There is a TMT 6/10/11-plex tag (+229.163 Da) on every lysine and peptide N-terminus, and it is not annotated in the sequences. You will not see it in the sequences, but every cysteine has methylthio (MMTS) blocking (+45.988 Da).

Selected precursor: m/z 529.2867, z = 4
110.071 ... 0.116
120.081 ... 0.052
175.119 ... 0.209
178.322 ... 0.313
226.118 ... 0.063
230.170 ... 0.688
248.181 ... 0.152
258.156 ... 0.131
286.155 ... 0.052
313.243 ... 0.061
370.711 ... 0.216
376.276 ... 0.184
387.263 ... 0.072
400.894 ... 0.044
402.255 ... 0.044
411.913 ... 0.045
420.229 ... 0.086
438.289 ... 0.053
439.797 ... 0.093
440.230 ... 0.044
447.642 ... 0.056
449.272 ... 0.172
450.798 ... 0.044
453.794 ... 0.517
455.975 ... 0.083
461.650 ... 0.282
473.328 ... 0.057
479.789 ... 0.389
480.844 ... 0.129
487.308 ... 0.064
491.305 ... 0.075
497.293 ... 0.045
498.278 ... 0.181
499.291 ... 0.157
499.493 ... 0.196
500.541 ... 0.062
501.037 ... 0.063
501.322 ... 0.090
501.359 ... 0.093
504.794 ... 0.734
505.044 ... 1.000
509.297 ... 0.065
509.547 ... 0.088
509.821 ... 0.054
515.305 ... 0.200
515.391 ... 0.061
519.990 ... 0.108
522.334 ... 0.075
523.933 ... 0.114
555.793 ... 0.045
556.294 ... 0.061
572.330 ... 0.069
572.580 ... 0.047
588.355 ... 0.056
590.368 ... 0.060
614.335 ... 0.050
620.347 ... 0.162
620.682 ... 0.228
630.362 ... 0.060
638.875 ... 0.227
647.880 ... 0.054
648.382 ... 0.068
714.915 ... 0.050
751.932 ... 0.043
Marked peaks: 175.119 y1 +R, 515.305 y4 +PSR, 258.156 y4 2+, 370.711 y6 2+ +PQ, 402.255 b2 +AT, 453.794 b4 2+ +FK, 497.293 y4-H2O, 498.278 y4-NH3, 555.793 y10-H3PO4 2+, 638.875 b8-H3PO4 2+, 504.794 precursor-H3PO4 4+, 120.081 Imm-F, 230.170 tag ion, 505.044 precursor-H3PO4 4+ isotope, 556.294 y10-H3PO4 2+ isotope
Putative peptide: ATFKPGFS[Phospho]PQPSRR, probability 90%
Precursor error: -3.0 ppm
Explained intensity: 47%
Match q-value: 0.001
Protein match: Protein phosphatase 1 regulatory subunit 3A (Ppp1r3a, Q99MR9)
Residues: 33-46
Species: Mus musculus
Observed mass: 2113.118 Da
Residues the ladder does not order: A1-T2, F3-K4, P5-S8, P9-Q10, P11-R13

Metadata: The sample was obtained from Mus musculus. Conditions of this sample: strain: C57BL/6J; material: quadriceps muscle; extract: TiO2 phosphopeptide enrichment (acetyl-lysine flow-through); sex: male; mixed groups: young, aged, aged + Corylin, pooled reference. Protease used: trypsin. The instrument used was Orbitrap Fusion Lumos.